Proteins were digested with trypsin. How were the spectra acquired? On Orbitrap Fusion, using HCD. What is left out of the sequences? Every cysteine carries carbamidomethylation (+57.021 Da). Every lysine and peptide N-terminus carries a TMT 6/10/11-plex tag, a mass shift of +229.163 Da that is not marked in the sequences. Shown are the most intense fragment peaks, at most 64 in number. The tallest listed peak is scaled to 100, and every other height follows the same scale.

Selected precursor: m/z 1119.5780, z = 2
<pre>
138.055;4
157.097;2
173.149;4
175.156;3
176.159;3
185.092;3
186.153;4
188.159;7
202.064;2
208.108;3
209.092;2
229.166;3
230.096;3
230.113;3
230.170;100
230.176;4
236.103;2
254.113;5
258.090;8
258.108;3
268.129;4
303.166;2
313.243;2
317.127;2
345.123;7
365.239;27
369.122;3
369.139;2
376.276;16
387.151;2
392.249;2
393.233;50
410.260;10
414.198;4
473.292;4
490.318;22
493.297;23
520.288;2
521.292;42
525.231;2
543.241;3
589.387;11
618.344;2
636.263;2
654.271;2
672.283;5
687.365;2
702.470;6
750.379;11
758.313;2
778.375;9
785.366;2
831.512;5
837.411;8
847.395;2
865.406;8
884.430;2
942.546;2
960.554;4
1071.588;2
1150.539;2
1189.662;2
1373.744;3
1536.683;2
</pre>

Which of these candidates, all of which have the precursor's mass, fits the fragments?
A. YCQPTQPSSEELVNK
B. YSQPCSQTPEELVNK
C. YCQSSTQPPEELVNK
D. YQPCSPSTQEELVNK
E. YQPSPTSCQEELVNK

Answer: D
Matched b and y ions: 9 for A, 11 for B, 8 for C, 15 for D and 11 for E.

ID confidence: very high
Fragment annotation: 230.170 -> intact tag, 393.233 -> b1, 521.292 -> b2, 365.239 -> a1, 493.297 -> a2, 490.318 -> y2, 376.276 -> y1, 589.387 -> y3, 750.379 -> a4, 778.375 -> b4, 865.406 -> b5, 258.090 -> internal PC, 837.411 -> a5, 345.123 -> internal PCS, 702.470 -> y4, 672.283 -> internal PSTQEE, 831.512 -> y5, 960.554 -> y6, 473.292 -> y2-NH3, 414.198 -> internal PSTQ, 543.241 -> internal PSTQE, 1373.744 -> y10, 230.113 -> internal TQ, 230.096 -> internal PC-CO, 185.092 -> internal SP, 258.108 -> internal QE, 157.097 -> internal SP-CO, 847.395 -> b5-H2O, 1536.683 -> b11, 1071.588 -> y7-NH3, 369.139 -> internal QEE-H2O, 1189.662 -> y8, 387.151 -> internal QEE, 1150.539 -> b8, 618.344 -> b3, 942.546 -> y6-H2O